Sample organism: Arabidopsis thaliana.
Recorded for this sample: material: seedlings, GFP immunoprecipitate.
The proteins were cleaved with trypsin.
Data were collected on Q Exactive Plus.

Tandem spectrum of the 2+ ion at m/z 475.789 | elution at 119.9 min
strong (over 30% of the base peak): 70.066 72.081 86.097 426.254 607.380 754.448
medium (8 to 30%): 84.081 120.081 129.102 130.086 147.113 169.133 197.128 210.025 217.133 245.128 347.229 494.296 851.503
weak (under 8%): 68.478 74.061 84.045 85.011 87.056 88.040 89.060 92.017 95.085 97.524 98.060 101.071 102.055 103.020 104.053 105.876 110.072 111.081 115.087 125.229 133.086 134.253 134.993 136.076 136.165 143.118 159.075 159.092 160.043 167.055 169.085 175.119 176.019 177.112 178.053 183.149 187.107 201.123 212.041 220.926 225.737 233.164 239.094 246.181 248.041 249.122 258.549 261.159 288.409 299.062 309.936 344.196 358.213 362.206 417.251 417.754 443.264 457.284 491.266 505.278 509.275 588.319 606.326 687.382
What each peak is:
70.066 → imm(P)
72.081 → imm(V)
74.061 → imm(T)
84.081 → imm(K-NH3)
86.097 → imm(L/I)
120.081 → imm(F)
129.102 → y1-H2O
130.086 → y1-NH3
147.113 → y1
169.133 → a2
197.128 → b2
201.123 → internal-TV
217.133 → internal-PF-CO
233.164 → internal-FL-CO
245.128 → internal-PF
246.181 → y2
249.122 → internal-FT
261.159 → internal-FL
344.196 → b3
347.229 → y3
358.213 → internal-PFL
362.206 → internal-LFT
417.251 → y7-H2O^2+
426.254 → y7^2+
457.284 → b4
494.296 → y4
505.278 → internal-PFLF
509.275 → internal-FLFT
606.326 → internal-PFLFT
607.380 → y5
687.382 → b6-H2O
754.448 → y6
851.503 → y7
Match: VPFLFTVK (near certain, 99%)
Molecular formula: C49H75N9O10
Share of listed intensity explained: 81%
Backbone bonds with an ion: 7 of 7